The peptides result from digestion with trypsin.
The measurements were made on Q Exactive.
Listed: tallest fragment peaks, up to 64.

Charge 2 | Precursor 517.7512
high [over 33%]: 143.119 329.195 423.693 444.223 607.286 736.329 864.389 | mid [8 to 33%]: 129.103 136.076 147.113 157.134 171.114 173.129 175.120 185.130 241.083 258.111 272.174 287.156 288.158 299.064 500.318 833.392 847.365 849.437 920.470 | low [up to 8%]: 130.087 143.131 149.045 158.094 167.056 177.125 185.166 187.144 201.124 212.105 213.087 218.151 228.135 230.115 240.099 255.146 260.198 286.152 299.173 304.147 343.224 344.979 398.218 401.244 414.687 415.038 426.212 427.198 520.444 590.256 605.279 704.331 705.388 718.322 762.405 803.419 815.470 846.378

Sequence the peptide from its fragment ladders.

At charge 2+, a precursor m/z of 517.7512 gives a neutral mass of 1033.488 Da.

y ions: C-terminus first, starting mass water plus a proton (19.018):
y1 175.120: +156.102 = R
y2 272.174: +97.054 = P
y3 329.195: +57.021 = G
y4 444.223: +115.028 = perhaps D
y5 607.286: +163.063 = Y
y6 736.329: +129.043 = E
y7 864.389: +128.060 = Q
From the last y ion to the intact peptide (MH+): 170.11 = a gap (could be A + V, or G + L/I, in either order)

Reading from the N-terminal end, the b series starts at a proton (1.007):
b2 171.114: +170.107 = a gap (could be A + V, or G + L/I, in either order)
b3 299.173: +128.059 = Q

Sequence with mass gaps: <170.107>QEY<115.028>GPR.

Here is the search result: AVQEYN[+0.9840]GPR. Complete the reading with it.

Gap 170.107 -> AV (170.106)
Gap 115.028 -> N[+0.9840] (115.027)
The whole peptide comes to 1033.483 Da, against 1033.488 measured.

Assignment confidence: very strong
Peak annotations:
y3 329.195
a2 143.119
y4 444.223
y5 607.286
y7 864.389
y6 736.329
y7-H2O^2 423.693
Imm-Y 136.076
y1 175.120
b2 171.114
y7-NH3 847.365
QE internal 258.111
y2 272.174
QE-H2O internal 240.099
b3 299.173
y4-NH3 427.198
y4-H2O 426.212
y7-H2O 846.378
QE-CO internal 230.115
y2-NH3 255.146
y5-NH3 590.256
VQ internal 228.135
y6-H2O 718.322
y1-NH3 158.094
y5^2 304.147